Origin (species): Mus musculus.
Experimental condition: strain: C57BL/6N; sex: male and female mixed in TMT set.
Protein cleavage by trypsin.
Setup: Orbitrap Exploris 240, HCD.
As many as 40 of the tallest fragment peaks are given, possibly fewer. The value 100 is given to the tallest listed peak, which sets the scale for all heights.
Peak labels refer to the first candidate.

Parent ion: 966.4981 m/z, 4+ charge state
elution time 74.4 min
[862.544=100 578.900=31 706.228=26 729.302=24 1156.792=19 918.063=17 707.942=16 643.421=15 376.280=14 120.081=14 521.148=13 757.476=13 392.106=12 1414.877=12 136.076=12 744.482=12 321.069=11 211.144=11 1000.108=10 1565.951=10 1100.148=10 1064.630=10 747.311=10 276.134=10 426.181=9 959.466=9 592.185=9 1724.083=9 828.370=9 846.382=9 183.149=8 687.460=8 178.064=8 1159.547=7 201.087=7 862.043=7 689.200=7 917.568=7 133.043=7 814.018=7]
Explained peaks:
- 376.280: y1 +K[TMT6plex]
- 1156.792: y6
- 578.900: y6^2+
- 643.421: y7^2+ +E
- 1414.877: y8 +E
- 707.942: y8^2+
- 757.476: y9^2+ +V
- 814.018: y10^2+ +L
- 1724.083: y11 +P
- 862.544: y11^2+
- 1000.108: y13^2+ +FQ
- 1064.630: y14^2+ +E
- 1100.148: y15^2+ +A
- 321.069: b2 +C[Carbamidomethyl]C[Carbamidomethyl]
- 392.106: b3 +A
- 521.148: b4 +E
- 592.185: b5 +A
- 706.228: b6 +N
- 917.568: y12-18^2+
- 918.063: y12-17^2+
- 689.200: b6-17
- 133.043: a1
- 183.149: internal PL-28
- 201.087: internal AE
- 211.144: internal PL
- 276.134: internal FQ
- 426.181: internal PPAC[Carbamidomethyl]
- 120.081: immonium F
- 136.076: immonium Y
Plausible peptides:
#1 C[Carbamidomethyl]C[Carbamidomethyl]AEANPPAC[Carbamidomethyl]YGTVLAEFQPLVEEPK[TMT6plex]NLVK[TMT6plex] - 0.99
Modifications: carbamidomethylation on C1, carbamidomethylation on C2, carbamidomethylation on C10, a TMT 6/10/11-plex tag on K26 and a TMT 6/10/11-plex tag on K30; Formula: C165[13C]8H274N40[15N]2O51S3; Mass error: +3.2 ppm; Share of listed intensity explained: 80%; Cleavages seen: 15 of 29; Organism: Mus musculus; Measured neutral mass: 3861.963 Da; Order taken from the database: P7-L15, F18-Q19, P25-V29